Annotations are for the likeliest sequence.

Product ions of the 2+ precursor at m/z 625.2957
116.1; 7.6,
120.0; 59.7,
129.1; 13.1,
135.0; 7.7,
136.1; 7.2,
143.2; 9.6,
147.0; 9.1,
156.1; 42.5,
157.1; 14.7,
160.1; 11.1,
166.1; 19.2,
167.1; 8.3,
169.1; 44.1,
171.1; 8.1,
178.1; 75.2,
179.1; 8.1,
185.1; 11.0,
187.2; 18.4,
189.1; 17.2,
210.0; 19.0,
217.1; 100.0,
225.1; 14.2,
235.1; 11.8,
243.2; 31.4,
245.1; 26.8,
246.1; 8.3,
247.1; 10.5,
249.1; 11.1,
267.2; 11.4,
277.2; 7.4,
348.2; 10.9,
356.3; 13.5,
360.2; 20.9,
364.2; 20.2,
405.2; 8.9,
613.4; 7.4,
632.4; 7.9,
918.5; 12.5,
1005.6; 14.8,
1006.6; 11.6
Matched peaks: 156.1: y1, 243.2: y2, 356.3: y3, 613.4: y5, 918.5: y8, 1005.6: y9, 245.1: b2, 225.1: y2-H2O, 217.1: a2, 1006.6: y9 isotope
Sequence: FPSGTFEQISH, probability 99%
Mods: none
Molecular formula: C57H80N14O18
Precursor mass error: -0.5 ppm
Bonds covered: 6 of 10
Precursor neutral mass: 1248.577 Da
Cleavage: one end was not made by the enzyme
Order not fixed by the main ion series: F1-P2, G4-F6, E7-Q8

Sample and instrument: Proteins were cut into peptides with trypsin. Frag. method: HCD. Low-resolution MS/MS; allow 0.5 m/z on fragment masses.